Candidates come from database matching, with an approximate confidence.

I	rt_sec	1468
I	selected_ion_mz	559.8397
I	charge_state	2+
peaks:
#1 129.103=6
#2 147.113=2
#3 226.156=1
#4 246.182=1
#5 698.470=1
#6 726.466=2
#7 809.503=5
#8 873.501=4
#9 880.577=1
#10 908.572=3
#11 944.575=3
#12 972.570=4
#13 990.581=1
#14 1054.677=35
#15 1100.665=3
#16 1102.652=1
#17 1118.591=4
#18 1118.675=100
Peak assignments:
1118.675 → precursor
129.103 → y1-H2O
809.503 → b8-CH4SO
972.570 → b9
873.501 → b8
944.575 → a9
908.572 → b9-CH4SO
726.466 → b7
147.113 → y1
698.470 → a7
246.182 → y2
Candidates: {"AVRKSAIM[+15.9949]VK": "high"}
Calculated mass: 1117.6641 Da | Precursor error: +0.6 ppm | Explained intensity: 73% | Protein: Peroxisomal acyl-coenzyme A oxidase 1 (ACOX1, Q15067) | Protein positions: 63-72 | Order not fixed by the main ion series: A1-I7

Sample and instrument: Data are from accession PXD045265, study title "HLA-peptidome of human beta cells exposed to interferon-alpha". The sample material stems from Homo sapiens. Conditions of this sample: strain: ECN90 beta-cell line; material: pancreatic beta cells; treatment: interferon-alpha; fraction: even HPLC fractions pool. No digest: the peptides were measured without adding a protease. Data acquired on Q Exactive HF.